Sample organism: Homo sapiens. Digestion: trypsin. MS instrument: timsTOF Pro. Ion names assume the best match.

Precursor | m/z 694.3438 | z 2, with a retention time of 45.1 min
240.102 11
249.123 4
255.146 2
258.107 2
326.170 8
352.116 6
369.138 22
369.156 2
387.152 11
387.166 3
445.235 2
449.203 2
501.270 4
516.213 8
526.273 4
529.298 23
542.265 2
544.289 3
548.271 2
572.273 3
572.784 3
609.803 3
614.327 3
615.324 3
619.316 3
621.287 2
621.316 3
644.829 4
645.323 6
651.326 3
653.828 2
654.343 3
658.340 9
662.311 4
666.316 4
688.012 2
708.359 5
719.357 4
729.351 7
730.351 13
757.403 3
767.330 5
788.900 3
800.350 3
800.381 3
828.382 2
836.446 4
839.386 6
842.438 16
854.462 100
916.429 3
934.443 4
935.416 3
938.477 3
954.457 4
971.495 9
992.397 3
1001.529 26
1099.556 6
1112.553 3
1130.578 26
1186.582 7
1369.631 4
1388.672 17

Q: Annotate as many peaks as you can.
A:
- y5, 529.298
- y6 +E, 658.340
- y7 +V, 757.403
- y8 +P, 854.462
- y9 +F, 1001.529
- y9++, 501.270
- y10 +E, 1130.578
- b2 +EQ, 258.107
- b3 +E, 387.152
- b6 +FPV, 730.351
- y8-H2O, 836.446
- y10-H2O, 1112.553
- y11-NH3++, 621.316
- b2-H2O, 240.102
- b3-H2O, 369.138
- b4-H2O, 516.213
- int PVE, 326.170

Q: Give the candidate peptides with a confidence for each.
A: EQEFPVEPVGEK (prob. 99%)

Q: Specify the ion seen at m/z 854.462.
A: For m/z 854.462, the assignment is y8: the last 8 residues (PVEPVGEK), charge 1+.